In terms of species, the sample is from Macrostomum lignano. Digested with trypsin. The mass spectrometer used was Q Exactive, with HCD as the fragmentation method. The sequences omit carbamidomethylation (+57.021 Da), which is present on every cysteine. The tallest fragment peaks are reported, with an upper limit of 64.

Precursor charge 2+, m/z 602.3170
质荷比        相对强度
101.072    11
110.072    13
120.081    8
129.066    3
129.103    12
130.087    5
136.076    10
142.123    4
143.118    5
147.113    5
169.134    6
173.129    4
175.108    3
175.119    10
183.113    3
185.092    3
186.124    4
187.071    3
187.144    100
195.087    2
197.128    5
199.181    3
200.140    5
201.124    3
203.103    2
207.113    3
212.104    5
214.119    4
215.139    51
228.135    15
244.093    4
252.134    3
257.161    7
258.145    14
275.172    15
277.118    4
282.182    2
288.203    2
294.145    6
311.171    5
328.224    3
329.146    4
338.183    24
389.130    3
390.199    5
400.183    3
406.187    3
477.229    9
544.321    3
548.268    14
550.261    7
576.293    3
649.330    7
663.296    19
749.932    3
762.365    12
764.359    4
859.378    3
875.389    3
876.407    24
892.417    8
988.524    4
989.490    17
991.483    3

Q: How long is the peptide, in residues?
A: A total of 11 residues.

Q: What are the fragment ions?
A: 187.14 (a2), 215.14 (b2), 876.41 (y8), 663.30 (y6), 989.49 (y9), 228.14 (int(IN)), 275.17 (y2), 258.15 (y2-NH3), 548.27 (y5), 129.10 (y1-H2O), 762.37 (y7), 101.07 (imm(Q)), 477.23 (y4), 257.16 (y2-H2O), 197.13 (b2-H2O), 130.09 (y1-NH3), 147.11 (y1), 200.14 (int(IN-CO)), 390.20 (y3), 329.15 (int(NVN(deam))), 214.12 (int(NV)), 244.09 (int(DQ)), 186.12 (int(NV-CO)), 328.22 (b3), 859.38 (y8-NH3), 400.18 (int(NVN(deam)A)), 389.13 (int(N(deam)ASD)), 187.07 (int(N(deam)A))

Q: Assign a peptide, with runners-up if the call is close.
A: TLINVN(deam)ASDQK
Confidence: secure

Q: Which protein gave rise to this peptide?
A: Sodium/potassium-transporting ATPase subunit beta (A0A1I8GX12), residues 97 to 107 (other genes whose proteins hold it: 2).

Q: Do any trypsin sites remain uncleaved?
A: None present.

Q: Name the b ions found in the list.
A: b2 and b3.

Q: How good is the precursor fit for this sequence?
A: Compared with the calculated m/z (602.3144), the error amounts to +4.3 ppm.